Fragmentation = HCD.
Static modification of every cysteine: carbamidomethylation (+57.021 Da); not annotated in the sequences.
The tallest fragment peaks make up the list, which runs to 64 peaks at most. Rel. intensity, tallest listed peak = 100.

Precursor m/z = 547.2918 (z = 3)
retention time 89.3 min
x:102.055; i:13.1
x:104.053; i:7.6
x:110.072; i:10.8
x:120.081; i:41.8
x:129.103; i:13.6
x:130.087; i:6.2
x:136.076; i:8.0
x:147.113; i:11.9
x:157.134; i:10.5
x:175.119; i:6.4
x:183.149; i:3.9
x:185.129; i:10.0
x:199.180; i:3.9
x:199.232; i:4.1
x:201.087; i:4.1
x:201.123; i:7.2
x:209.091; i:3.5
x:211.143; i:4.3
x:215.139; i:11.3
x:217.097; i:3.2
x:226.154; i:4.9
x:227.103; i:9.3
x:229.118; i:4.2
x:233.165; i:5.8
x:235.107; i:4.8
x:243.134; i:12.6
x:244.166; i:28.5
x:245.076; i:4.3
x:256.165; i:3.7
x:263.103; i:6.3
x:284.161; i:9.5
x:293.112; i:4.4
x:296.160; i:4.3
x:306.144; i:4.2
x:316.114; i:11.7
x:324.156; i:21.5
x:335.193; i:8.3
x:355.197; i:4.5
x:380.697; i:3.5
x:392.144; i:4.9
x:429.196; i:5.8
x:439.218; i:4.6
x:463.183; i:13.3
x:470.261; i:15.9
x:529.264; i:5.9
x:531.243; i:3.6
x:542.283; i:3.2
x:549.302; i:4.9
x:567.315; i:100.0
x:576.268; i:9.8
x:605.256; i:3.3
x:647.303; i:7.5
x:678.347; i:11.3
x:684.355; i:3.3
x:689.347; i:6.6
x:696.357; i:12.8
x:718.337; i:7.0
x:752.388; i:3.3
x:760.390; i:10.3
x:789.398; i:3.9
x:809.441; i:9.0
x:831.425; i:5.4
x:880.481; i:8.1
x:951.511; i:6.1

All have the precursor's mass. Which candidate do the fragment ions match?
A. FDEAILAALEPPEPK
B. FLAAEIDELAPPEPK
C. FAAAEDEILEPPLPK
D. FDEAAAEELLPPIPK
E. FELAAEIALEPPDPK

Answer A: FDEAILAALEPPEPK.

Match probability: 0.99
Peak annotations: y5 = 567.315 | imm(F) = 120.081 | y2 = 244.166 | int EPP = 324.156 | y4 = 470.261 | y1-H2O = 129.103 | b4 = 463.183 | imm(E) = 102.055 | y6 = 696.357 | int LE = 243.134 | y1 = 147.113 | int DEA = 316.114 | int LE-CO = 215.139 | y6-H2O = 678.347 | int AI-CO = 157.134 | b7 = 760.390 | int AI = 185.129 | b5 = 576.268 | y5++ = 284.161 | int EP = 227.103 | y7 = 809.441 | y8 = 880.481 | b6 = 689.347 | b2 = 263.103 | y1-NH3 = 130.087 | y9 = 951.511 | int DEAI = 429.196 | b8 = 831.425 | y5-H2O = 549.302 | y2-H2O = 226.154 | b3 = 392.144 | a2 = 235.107 | y3-H2O = 355.197 | int DE = 245.076 | int EPP-H2O = 306.144 | int EA = 201.087 | int LAA = 256.165 | int EP-H2O = 209.091